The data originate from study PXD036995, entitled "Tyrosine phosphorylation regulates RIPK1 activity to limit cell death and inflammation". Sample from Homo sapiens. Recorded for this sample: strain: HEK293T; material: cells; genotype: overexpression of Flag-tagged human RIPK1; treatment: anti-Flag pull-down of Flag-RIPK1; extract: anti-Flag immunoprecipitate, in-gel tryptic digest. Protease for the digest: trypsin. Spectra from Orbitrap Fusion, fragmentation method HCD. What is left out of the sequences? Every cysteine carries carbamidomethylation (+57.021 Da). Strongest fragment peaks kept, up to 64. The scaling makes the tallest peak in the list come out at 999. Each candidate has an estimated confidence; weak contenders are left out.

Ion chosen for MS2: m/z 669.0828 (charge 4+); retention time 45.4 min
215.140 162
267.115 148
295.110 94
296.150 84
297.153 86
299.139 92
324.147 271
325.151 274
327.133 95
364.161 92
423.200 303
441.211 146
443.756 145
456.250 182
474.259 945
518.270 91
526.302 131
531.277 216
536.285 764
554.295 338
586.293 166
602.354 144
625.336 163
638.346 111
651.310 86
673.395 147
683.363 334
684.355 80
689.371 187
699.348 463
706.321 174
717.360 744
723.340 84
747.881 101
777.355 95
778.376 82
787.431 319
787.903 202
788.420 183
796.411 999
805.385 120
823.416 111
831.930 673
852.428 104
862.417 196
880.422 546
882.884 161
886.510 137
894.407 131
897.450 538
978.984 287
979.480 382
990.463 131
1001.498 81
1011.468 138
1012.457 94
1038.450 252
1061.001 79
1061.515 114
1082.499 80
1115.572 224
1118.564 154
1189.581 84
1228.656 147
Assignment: KN[-17.0265]GGTLYYMAPEHLNDVNAKPTEK
Probability correct: 0.70
Competing matches: none in contention
Neutral mass: 2672.302 Da
Matched peaks: 474.259 -> y4, 602.354 -> y5, 673.395 -> y6, 787.431 -> y7, 886.510 -> y8, 443.756 -> y8²⁺, 1115.572 -> y10, 1228.656 -> y11, 683.363 -> y12²⁺, 747.881 -> y13²⁺, 796.411 -> y14²⁺, 531.277 -> y14³⁺, 831.930 -> y15²⁺, 897.450 -> y16²⁺, 978.984 -> y17²⁺, 441.211 -> b5, 554.295 -> b6, 717.360 -> b7, 880.422 -> b8, 1011.468 -> b9, 1082.499 -> b10, 723.340 -> b13²⁺, 894.407 -> b16²⁺, 456.250 -> y4-H2O, 787.903 -> y14-NH3²⁺, 823.416 -> y15-NH3²⁺, 423.200 -> b5-H2O, 536.285 -> b6-H2O, 699.348 -> b7-H2O, 862.417 -> b8-H2O, 526.302 -> a6, 852.428 -> a8, 215.140 -> internal TL, 267.115 -> internal YM-CO, 295.110 -> internal YM, 299.139 -> internal YY-CO, 327.133 -> internal YY, 364.161 -> internal PEH, 706.321 -> internal PEHLND, 979.480 -> y17²⁺ M+1